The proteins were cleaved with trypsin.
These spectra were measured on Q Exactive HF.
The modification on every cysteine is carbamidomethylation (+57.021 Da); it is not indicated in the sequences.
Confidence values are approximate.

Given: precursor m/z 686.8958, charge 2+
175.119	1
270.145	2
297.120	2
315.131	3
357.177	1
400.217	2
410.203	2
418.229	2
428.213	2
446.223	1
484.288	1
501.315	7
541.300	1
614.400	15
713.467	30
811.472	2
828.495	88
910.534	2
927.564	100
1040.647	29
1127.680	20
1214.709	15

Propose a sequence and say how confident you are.
#1 ASSSLVDVINVLR: 0.99

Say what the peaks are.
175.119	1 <y1+>
270.145	2 <?>
297.120	2 <?>
315.131	3 <b4-H2O+>
357.177	1 <?>
400.217	2 <?>
410.203	2 <?>
418.229	2 <a5+>
428.213	2 <b5-H2O+>
446.223	1 <b5+>
484.288	1 <y4-NH3+>
501.315	7 <y4+>
541.300	1 <?>
614.400	15 <y5+>
713.467	30 <y6+>
811.472	2 <y7-NH3+>
828.495	88 <y7+>
910.534	2 <y8-NH3+>
927.564	100 <y8+>
1040.647	29 <y9+>
1127.680	20 <y10+>
1214.709	15 <y11+>

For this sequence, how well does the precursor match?
The calculated m/z is 686.8934, so the error is +3.5 ppm.

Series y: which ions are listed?
y1, y4, y5, y6, y7, y8, y9, y10 and y11.

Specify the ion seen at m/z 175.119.
It is y1+ at m/z 175.119: the last residue (R), charge 1+.

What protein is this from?
Rhoptry kinase family protein ROP42 (Incomplete catalytic triad) (BN1205_038540, A0A0F7URY1, Toxoplasma gondii), residues 356 to 368; it is shared, with other genes numbering 1.